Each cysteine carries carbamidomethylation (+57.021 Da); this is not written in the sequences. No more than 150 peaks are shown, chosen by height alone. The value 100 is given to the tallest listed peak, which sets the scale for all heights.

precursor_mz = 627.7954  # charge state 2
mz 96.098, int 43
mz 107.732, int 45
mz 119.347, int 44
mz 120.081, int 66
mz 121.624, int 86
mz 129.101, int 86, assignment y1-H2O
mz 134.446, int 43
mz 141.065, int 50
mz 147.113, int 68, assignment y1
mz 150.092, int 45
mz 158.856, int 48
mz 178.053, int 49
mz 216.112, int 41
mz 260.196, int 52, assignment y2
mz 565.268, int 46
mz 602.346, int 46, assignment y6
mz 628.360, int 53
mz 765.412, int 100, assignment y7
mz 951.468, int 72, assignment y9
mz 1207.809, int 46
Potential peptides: {"DSTGEYGDVAIK": "90%"}
Modifications: none
Precursor error: -1.0 ppm
Intensity explained: 38%
Bond coverage: 5 of 11
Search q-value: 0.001
Protein's organism: Aspergillus brasiliensis

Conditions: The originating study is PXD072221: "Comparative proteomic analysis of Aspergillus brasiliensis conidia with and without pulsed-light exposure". The sample was obtained from Aspergillus brasiliensis CBS 101740. Sample conditions: strain: CBS 101740; material: conidia; treatment: untreated control; dose: 0 J/cm2. The proteins had been digested by trypsin. Data acquired on Q Exactive HF.